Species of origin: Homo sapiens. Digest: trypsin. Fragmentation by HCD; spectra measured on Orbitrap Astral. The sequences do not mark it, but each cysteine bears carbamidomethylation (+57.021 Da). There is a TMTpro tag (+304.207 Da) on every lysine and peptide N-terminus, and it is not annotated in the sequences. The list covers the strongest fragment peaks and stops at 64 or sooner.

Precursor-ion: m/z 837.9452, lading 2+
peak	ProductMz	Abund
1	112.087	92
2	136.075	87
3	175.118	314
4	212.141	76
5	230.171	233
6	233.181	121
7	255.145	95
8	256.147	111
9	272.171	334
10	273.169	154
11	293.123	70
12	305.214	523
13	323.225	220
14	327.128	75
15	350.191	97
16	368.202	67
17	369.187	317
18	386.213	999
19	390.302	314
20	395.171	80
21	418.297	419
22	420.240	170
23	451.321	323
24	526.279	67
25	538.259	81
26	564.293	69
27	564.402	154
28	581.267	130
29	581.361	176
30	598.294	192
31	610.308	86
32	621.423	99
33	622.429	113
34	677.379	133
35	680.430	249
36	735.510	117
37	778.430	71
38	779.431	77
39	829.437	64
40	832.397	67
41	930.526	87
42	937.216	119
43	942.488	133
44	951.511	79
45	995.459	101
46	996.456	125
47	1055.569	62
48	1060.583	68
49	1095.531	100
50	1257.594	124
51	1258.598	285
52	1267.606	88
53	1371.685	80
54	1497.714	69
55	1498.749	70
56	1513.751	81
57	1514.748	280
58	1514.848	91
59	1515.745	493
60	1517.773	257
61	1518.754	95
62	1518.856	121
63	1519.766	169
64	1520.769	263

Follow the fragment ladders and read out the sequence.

Converting the precursor at m/z 837.9452 (2+) to neutral mass gives 1673.876 Da.

y series read C-terminus first; origin at water plus a proton (19.018):
y1 175.118: +156.100 = R
y2 272.171: +97.053 = P
y3 386.213: +114.042 = N
y5 598.294: +212.081 = possibly D + P (order not shown)
y7 832.397: +234.103 = possibly A + Y, or F + S, or H + P (order not shown)
y8 995.459: +163.062 = Y
y10 1257.594: +262.135 = possibly V + Y (order not shown)
From: last y ion; to: whole peptide (MH+); difference: 417.29 = L/I with the terminal +304.21

Starting from a proton (1.007), the b series reads from the N-terminus:
b1 418.297: +417.290 = L/I with the terminal +304.21
b2 581.361: +163.064 = Y
b3 680.430: +99.069 = V
b5 930.526: +250.096 = possibly S + Y (order not shown)

The complement of y 832.397 lies 87.03 from b 930.526: S
The complement of y 598.294 lies 147.07 from b 930.526: F

That gives LYVYSF<gap 212.081>NPR; these steps do not settle the rest. L is written for L/I.

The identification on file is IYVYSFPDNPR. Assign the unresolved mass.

212.081 Da is PD, whose residues add up to 212.080.
The peptide's calculated mass is 1673.874 Da.

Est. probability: 99%
Assigned peaks:
175.118  y1
272.171  y2
386.213  y3
598.294  y5
832.397  y7
995.459  y8
1257.594  y10
418.297  b1
581.361  b2
680.430  b3
930.526  b5
255.145  y2-NH3
368.202  y3-H2O
369.187  y3-NH3
581.267  y5-NH3
390.302  a1
829.437  p-NH3++
327.128  int PDN
112.087  immonium R-NH3
136.075  immonium Y
305.214  cleaved tag
996.456  y8 isotope
Probably mixed in: DSGITYLGIK (2+), giving y1 451.321, b3 564.293, y2 564.402, y3 621.423, b4 677.379, b5 778.430